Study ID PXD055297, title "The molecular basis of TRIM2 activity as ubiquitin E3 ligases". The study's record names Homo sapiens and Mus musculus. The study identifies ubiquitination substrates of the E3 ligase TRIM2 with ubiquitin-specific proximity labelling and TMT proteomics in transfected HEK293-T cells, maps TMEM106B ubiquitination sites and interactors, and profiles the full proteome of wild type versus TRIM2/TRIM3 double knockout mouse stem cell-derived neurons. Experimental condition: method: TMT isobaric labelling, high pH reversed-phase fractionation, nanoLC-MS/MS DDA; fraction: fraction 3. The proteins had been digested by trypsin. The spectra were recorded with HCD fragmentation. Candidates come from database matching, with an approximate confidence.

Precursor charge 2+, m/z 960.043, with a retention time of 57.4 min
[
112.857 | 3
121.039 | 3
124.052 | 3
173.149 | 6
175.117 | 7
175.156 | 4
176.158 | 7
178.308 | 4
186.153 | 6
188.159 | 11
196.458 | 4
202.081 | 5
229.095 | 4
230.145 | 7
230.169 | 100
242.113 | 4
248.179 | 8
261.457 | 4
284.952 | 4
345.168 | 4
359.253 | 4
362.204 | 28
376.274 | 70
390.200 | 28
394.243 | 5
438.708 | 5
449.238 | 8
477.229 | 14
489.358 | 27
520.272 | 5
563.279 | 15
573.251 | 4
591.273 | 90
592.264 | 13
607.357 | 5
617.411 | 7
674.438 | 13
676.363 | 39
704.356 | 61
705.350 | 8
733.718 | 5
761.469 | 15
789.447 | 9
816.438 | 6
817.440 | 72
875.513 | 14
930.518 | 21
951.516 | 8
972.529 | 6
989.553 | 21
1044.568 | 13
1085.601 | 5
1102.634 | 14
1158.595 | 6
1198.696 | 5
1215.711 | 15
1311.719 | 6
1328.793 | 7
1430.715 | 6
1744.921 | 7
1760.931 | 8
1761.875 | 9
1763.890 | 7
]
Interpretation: [TMT6plex]-C[Carbamidomethyl]SNILLNNSGQIK[TMT6plex]
Match confidence: 99%
Competing matches: none found
Elemental formula: C76[13C]8H145N21[15N]2O25S
Calculated monoisotopic mass: 1918.0712 Da
Matched intensity: 80%
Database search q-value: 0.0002
Neutral mass: 1918.071 Da
Stretches of unproven order: none
Annotated peaks: y1 (376.274), y2 (489.358), y3 (617.411), y4 (674.438), y5 (761.469), y6 (875.513), y7 (989.553), y8 (1102.634), y9 (1215.711), y10 (1328.793), b1 (390.200), b2 (477.229), b3 (591.273), b4 (704.356), b5 (817.440), b6 (930.518), b7 (1044.568), b8 (1158.595), b11 (1430.715), y1-NH3 (359.253), y7-NH3 (972.529), y8-NH3 (1085.601), y9-NH3 (1198.696), a1 (362.204), a2 (449.238), a3 (563.279), a4 (676.363), a5 (789.447), parent-NH3²⁺ (951.516), int(SN) (202.081), cleaved tag (230.169)